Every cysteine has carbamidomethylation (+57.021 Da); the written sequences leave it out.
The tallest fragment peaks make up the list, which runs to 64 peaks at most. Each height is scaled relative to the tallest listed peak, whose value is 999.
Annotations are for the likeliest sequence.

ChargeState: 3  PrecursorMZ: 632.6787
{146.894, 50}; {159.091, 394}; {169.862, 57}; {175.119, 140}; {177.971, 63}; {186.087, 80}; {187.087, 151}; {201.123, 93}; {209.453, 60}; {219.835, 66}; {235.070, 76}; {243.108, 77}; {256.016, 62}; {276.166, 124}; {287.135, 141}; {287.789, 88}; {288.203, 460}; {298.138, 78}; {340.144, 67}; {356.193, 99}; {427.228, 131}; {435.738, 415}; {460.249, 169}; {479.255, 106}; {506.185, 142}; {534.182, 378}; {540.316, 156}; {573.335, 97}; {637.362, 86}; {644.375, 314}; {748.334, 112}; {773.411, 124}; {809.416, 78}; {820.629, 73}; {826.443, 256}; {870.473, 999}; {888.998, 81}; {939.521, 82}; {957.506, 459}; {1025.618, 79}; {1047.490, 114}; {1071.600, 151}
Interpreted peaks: y1 +R (175.119), y2 +L (288.203), y4 +GD (460.249), y5 +I (573.335), y6 +A (644.375), y7 +E (773.411), y8 +P (870.473), y8^2 (435.738), y9 +S (957.506), y9^2 (479.255), b3 +LNQ (356.193), b4 +A (427.228), b5 +I (540.316), b8 +TGQ (826.443), b9 +I (939.521), b8-NH3 (809.416), int(GQ) (186.087), int(IS) (201.123), int(NQ) (243.108), int(TGQ) (287.135), int(PEA) (298.138)
Best candidate: LNQAITGQISPEAIGDLR 0.99
Modifications: none
Formula: C81H138N24O28
Share of listed intensity explained: 65%
Backbone bonds with an ion: 12 of 17
Neutral mass: 1895.014 Da
Order not fixed by the main ion series: L1-Q3, T6-Q8, G15-D16

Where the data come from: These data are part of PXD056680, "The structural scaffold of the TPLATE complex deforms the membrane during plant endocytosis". Sample: Arabidopsis thaliana. Proteins were proteolysed with trypsin.